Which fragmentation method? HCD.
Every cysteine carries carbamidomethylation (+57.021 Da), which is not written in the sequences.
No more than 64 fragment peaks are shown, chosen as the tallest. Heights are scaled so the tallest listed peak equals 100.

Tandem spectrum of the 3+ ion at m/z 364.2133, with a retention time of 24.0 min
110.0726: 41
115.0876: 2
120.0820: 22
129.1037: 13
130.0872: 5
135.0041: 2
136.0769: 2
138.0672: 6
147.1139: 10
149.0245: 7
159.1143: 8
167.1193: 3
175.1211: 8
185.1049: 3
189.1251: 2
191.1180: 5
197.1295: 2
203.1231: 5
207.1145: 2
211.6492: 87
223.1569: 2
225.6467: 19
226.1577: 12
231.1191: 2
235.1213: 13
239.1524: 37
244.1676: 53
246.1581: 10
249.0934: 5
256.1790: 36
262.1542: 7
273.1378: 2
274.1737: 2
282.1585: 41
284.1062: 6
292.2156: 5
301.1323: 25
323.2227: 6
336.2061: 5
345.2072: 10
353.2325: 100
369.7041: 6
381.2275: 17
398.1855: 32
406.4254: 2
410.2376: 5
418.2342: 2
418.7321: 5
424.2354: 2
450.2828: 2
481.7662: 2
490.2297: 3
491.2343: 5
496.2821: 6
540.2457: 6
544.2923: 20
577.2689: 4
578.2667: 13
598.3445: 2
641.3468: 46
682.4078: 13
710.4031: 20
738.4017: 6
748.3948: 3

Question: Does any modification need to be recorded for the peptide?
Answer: No, there is none to report.

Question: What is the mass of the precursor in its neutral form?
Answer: Take the m/z, subtract 1.00728, multiply what remains by 3, and you get 1089.618 Da.

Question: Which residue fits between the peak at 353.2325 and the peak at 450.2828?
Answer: Gap 97.0503: proline (P), residue mass 97.0528.

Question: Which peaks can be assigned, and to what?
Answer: 147.11 [y1 +K], 244.17 [y2 +P], 381.23 [y3 +H], 191.12 [y3++], 544.29 [y4 +Y], 641.35 [y5 +P], 738.40 [y6 +P], 369.70 [y6++], 418.23 [y7++ +P], 496.28 [y8++ +R], 256.18 [b2 +VR], 353.23 [b3 +P], 450.28 [b4 +P], 225.65 [b4++], 274.17 [b5++ +P], 710.40 [b6 +Y], 424.24 [b7++ +H], 129.10 [y1-H2O], 130.09 [y1-NH3], 226.16 [y2-H2O], 239.15 [b2-NH3], 120.08 [b2-NH3++], 336.21 [b3-NH3], 682.41 [a6], 235.12 [int HP], 273.14 [int YH-CO], 301.13 [int YH], 398.19 [int PYH], 110.07 [immonium H], 136.08 [immonium Y]

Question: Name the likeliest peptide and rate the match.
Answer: VRPPPYHPK (prob. 99%)

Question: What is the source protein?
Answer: Large ribosomal subunit protein mL38 (MRPL38, Q96DV4), residues 345 to 353.

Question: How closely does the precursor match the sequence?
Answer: Since the calculated m/z is 364.2101, the error works out to +8.9 ppm.